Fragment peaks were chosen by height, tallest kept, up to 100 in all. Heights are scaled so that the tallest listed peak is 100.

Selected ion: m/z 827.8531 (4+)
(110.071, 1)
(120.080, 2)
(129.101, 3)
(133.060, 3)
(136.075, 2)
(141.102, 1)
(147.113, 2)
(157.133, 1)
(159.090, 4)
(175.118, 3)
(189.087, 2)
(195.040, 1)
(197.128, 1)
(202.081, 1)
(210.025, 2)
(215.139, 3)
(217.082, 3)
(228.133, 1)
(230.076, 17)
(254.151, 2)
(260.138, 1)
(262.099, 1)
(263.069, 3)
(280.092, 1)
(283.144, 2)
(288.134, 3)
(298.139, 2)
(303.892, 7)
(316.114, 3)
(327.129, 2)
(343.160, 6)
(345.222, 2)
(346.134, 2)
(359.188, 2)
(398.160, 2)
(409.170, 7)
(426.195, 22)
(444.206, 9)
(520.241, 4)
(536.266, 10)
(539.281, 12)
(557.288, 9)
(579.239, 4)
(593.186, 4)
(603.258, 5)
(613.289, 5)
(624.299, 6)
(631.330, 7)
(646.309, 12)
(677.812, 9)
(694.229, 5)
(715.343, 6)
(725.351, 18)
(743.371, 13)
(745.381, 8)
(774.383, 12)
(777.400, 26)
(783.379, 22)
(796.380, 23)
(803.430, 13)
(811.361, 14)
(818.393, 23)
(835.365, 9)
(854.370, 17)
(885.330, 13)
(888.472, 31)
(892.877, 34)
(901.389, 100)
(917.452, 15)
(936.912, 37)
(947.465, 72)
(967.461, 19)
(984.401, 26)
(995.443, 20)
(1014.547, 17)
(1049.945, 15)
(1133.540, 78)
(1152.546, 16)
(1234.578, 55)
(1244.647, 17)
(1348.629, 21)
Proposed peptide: DNLTLWTSDM(ox)QDAPDNDRDGDVKLEDAEN
Confidence: 90%
Formula: C134H206N38O58S
Precursor mass error: -6.8 ppm
Intensity explained: 34%
Bond coverage: 11 of 28
Peaks accounted for:
133.060: y1
159.090: Imm-W
202.081: a2
230.076: b2
262.099: y2
316.114: y3-NH3
327.129: internal PDN
343.160: b3
426.195: b4-H2O
444.206: b4
539.281: b5-H2O
557.288: b5
725.351: b6-H2O
743.371: b6
818.393: y7
892.877: y16-NH3 2+
901.389: y16 2+
917.452: y8
936.912: y17 2+
1049.945: y19-NH3 2+

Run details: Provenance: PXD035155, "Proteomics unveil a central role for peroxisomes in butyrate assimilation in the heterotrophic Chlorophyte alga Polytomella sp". Sampled organism(s): Polytomella sp. SAG 198.80. Recorded for this sample: strain: SAG 198.80; material: cells; medium: HAP medium with acetate (1 gC/L); time: exponential growth phase. The digesting enzyme was trypsin. Instrument for these spectra: Q Exactive HF.